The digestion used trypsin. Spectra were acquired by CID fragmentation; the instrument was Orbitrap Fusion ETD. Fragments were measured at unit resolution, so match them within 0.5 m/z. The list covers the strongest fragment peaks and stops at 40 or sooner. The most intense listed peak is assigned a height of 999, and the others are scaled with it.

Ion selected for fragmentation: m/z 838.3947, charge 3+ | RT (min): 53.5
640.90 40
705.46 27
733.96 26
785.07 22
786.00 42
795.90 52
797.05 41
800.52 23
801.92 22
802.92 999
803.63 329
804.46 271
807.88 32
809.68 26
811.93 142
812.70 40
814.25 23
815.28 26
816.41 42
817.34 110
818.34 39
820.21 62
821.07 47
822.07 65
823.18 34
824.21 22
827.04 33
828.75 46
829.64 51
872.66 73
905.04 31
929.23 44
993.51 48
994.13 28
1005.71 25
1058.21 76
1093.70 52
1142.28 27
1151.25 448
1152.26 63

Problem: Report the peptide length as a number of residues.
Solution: Peptide length = 21 residues.

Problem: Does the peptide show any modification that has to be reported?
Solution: Yes, this peptide has carbamidomethylation on C12 and carbamidomethylation on C19.

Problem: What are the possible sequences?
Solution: LVDAEELNYWTC(+57.02)KGEGEIC(+57.02)VK
Reliability: firm

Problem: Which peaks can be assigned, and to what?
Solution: 802.92 [b13-H2O 2+] | 1151.25 [y19 2+] | 811.93 [b13 2+] | 817.34 [y7-NH3] | 993.51 [y16 2+] | 816.41 [y7-H2O] | 640.90 [y11 2+] | 818.34 [y7-NH3 13C] | 705.46 [y6] | 733.96 [y12 2+]

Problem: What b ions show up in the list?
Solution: b13.

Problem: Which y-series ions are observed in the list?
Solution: y6, y11, y12, y16 and y19.

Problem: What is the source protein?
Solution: Long-chain-fatty-acid--CoA ligase 6 (Acsl6, Q91WC3), residues 491 to 511.

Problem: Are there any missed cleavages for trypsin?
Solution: Yes; the enzyme missed 1, after K13.